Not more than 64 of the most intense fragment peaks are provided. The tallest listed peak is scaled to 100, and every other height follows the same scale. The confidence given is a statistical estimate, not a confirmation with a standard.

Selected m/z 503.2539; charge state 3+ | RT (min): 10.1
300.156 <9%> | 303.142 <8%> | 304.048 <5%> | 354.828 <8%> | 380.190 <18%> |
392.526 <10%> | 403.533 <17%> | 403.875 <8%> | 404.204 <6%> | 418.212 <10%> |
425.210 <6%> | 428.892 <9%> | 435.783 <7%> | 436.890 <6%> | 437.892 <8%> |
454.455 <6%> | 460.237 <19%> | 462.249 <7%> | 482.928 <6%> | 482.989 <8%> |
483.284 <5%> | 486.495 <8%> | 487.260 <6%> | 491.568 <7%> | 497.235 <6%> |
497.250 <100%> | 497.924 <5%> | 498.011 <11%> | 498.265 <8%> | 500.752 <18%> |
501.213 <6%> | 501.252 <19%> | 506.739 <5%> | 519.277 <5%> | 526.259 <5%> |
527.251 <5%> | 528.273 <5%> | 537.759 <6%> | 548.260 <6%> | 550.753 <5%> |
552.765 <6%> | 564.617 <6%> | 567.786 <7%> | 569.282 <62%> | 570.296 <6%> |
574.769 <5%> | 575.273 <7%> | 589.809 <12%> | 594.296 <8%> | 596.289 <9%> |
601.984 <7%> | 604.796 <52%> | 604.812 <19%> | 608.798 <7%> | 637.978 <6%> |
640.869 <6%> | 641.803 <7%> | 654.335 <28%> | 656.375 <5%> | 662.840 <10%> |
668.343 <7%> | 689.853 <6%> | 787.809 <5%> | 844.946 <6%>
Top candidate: EAVAHENNRALFH [0.99]
Modified residues: none | Chemical formula: C65H98N22O20 | Mass error: +4.7 ppm | Cleavages seen: 6 of 12 | Protein: Gamma-soluble NSF attachment protein (Napg, Q9CWZ7) | Residues: 61-73 | Organism: Mus musculus | Observed mass: 1506.740 Da | Order taken from the database: E6-L11, F12-H13
Identified fragments: {"300.156": "b3", "303.142": "y2", "403.533": "y10^3", "460.237": "y12^3", "497.250": "precursor-H2O^3", "500.752": "y8^2", "501.252": "y8^2 M+1", "537.759": "b10-H2O^2", "569.282": "y9^2", "594.296": "b11-H2O^2", "596.289": "y10-NH3^2", "604.796": "y10^2", "654.335": "y11^2", "689.853": "y12^2"}

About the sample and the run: The material is from Mus musculus. Enzyme field: none; sample not digested. The instrument used was timsTOF HT.